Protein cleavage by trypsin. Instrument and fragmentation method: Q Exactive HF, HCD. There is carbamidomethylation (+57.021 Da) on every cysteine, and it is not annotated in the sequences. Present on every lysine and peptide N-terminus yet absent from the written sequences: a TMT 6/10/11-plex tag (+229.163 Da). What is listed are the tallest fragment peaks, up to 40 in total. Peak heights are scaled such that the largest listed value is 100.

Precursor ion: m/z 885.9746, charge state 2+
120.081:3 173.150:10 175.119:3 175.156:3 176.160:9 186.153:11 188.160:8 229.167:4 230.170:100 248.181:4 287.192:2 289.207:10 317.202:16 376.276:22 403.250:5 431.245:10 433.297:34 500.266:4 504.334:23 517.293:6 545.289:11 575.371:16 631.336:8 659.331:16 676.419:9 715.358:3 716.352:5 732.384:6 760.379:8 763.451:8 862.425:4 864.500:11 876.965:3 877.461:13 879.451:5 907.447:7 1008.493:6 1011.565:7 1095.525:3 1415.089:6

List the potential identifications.
SNNNTFTSTAAGK [high, 99%]

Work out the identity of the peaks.
120.081 [immonium F]; 230.170 [whole tag]; 289.207 [a1]; 317.202 [b1]; 376.276 [y1]; 403.250 [a2]; 431.245 [b2]; 433.297 [y2]; 504.334 [y3]; 517.293 [a3]; 545.289 [b3]; 575.371 [y4]; 631.336 [a4]; 659.331 [b4]; 676.419 [y5]; 732.384 [a5]; 760.379 [b5]; 763.451 [y6]; 864.500 [y7]; 876.965 [precursor-H2O++]; 877.461 [precursor-NH3++]; 879.451 [a6]; 907.447 [b6]; 1008.493 [b7]; 1011.565 [y8]; 1095.525 [b8]

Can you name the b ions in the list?
b1, b2, b3, b4, b5, b6, b7 and b8.

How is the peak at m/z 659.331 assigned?
m/z 659.331 is assigned as b4, that is, the first 4 residues (SNNN), charge 1+.